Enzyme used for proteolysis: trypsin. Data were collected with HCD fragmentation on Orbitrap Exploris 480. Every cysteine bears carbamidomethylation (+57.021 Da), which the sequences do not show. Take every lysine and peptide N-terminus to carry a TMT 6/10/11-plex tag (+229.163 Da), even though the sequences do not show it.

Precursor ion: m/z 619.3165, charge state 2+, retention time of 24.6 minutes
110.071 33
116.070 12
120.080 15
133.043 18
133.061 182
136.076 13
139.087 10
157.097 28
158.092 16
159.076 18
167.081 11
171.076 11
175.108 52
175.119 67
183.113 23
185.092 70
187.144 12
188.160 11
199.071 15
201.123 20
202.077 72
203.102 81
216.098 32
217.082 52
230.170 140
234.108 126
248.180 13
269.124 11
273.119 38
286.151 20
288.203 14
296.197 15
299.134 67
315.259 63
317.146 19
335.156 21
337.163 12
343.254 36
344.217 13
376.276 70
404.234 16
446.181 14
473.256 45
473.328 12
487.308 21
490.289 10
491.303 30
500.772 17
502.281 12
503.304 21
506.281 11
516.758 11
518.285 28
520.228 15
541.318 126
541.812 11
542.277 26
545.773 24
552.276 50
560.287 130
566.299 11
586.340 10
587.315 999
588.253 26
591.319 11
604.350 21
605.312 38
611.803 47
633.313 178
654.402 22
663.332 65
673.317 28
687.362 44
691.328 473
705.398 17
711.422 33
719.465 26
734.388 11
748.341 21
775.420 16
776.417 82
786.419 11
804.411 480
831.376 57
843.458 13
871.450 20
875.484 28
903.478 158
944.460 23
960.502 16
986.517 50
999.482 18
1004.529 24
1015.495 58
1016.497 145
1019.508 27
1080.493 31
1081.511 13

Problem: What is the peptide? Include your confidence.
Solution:
- LM[Oxidation]DIGCQR	near certain, 99%

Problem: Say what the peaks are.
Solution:
175.119	y1
520.228	y4
633.313	y5
748.341	y6
343.254	b1
490.289	b2
605.312	b3
775.420	b5
158.092	y1-17
286.151	y2-17
446.181	y3-17
831.376	y7-64
541.318	b3-64
654.402	b4-64
711.422	b5-64
871.450	b6-64
315.259	a1
587.315	parent-64^2+
133.043	imm. C(cam)
230.170	cleaved tag

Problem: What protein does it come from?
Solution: Small ribosomal subunit protein uS13 (rpsM, A0A0N0IVD8, Chryseobacterium indologenes), residues 81 to 88 (shared; other genes: 1).